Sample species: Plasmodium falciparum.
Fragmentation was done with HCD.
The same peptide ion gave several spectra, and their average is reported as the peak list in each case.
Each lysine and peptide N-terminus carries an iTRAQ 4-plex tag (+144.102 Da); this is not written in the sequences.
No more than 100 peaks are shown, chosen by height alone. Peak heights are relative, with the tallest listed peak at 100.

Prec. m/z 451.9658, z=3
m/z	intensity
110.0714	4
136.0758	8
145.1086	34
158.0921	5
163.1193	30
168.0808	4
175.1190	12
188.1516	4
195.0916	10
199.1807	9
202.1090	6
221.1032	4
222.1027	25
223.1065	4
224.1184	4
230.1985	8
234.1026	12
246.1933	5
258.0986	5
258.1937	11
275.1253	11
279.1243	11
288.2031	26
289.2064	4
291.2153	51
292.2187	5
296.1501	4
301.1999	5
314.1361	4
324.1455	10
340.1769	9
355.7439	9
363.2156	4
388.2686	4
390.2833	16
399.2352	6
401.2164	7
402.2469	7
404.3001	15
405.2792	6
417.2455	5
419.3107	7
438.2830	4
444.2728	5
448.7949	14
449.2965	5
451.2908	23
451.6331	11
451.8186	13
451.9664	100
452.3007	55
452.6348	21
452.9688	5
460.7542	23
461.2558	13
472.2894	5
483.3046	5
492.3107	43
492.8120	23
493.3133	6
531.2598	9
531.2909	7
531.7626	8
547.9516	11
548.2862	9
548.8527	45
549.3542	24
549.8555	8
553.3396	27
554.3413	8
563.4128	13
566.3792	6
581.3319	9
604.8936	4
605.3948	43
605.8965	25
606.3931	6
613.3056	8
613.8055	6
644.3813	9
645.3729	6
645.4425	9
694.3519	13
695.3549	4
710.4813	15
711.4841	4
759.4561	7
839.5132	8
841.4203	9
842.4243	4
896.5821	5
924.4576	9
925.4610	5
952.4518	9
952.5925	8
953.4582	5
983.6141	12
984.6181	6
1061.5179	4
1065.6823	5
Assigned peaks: 291.2153 y1 +K, 563.4128 y2 +K, 710.4813 y3 +F, 355.7439 y3(2+), 405.2792 y4(2+) +V, 896.5821 y5 +S, 448.7949 y5(2+), 983.6141 y6 +S, 492.3107 y6(2+), 548.8527 y7(2+) +I, 258.1937 b1 +I, 483.3046 y6-H2O(2+), 230.1985 a1, 451.9664 prec(3+), 145.1086 tag ion, 292.2187 y1 13C, 449.2965 y5(2+) 13C, 452.3007 prec(3+) 13C, 452.6348 prec(3+) 13C2, 452.9688 prec(3+) 13C3, 492.8120 y6(2+) 13C, 493.3133 y6(2+) 13C2, 549.3542 y7(2+) 13C, 549.8555 y7(2+) 13C2, 711.4841 y3 13C, 984.6181 y6 13C
Interpretation: IISSVFKK
Reliability: 99%
Modifications: only the fixed ones
Elemental formula: C56[13C]9H112N13[15N]3O14
Monoisotopic mass: 1352.8757 Da
Share of listed intensity explained: 43%
Protein's organism: Plasmodium falciparum